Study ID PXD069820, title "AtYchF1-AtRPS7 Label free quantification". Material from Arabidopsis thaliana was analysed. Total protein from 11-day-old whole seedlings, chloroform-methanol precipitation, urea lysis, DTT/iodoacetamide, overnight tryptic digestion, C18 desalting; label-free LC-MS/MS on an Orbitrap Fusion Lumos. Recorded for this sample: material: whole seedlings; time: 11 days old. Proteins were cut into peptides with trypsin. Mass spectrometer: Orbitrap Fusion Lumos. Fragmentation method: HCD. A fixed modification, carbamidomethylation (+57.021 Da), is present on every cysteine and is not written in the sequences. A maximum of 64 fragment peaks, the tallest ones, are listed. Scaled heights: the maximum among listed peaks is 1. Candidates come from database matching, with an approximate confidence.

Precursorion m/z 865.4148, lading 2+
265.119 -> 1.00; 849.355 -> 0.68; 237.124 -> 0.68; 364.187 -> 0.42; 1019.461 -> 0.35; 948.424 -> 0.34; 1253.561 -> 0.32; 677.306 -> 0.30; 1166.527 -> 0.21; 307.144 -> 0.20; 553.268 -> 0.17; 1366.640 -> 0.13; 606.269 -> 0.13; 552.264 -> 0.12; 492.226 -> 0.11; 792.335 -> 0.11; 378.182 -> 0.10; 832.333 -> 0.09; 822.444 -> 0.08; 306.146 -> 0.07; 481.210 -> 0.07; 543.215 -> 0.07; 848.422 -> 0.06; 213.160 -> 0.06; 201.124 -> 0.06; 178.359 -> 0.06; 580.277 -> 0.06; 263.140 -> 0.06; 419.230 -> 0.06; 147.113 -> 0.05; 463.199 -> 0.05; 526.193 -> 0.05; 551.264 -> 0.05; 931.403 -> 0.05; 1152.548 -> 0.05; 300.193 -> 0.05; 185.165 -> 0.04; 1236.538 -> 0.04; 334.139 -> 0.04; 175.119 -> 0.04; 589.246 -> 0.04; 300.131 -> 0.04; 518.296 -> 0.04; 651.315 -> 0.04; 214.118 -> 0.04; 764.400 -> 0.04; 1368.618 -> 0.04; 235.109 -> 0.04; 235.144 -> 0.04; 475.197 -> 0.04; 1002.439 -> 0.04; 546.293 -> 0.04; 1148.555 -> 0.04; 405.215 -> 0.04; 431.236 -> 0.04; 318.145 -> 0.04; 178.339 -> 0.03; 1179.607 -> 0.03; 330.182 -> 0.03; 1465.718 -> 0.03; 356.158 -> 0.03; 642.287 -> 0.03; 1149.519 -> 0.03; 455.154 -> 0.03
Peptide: TYVLSFAVGDANNACK 99%
Molecular formula: C75H116N20O25S
Mass error: +0.5 ppm
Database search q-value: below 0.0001
Order not shown by the fragments: T1-Y2
Identified fragments: 147.113: y1, 185.165: int VL-CO, 201.124: int LS, 213.160: int VL, 235.109: int SF, 235.144: int YV-CO, 237.124: a2, 263.140: int YV, 265.119: b2, 300.131: int ANN, 300.193: int VLS, 306.146: int SFA, 307.144: y2, 364.187: b3, 378.182: y3, 405.215: int SFAV, 419.230: int LSFA, 475.197: y4-NH3, 492.226: y4, 546.293: b5-H2O, 589.246: y5-NH3, 606.269: y5, 677.306: y6, 764.400: b7-H2O, 792.335: y7, 832.333: y8-NH3, 849.355: y8, 931.403: y9-NH3, 948.424: y9, 1002.439: y10-NH3, 1019.461: y10, 1166.527: y11, 1236.538: y12-NH3, 1253.561: y12, 1366.640: y13, 1465.718: y14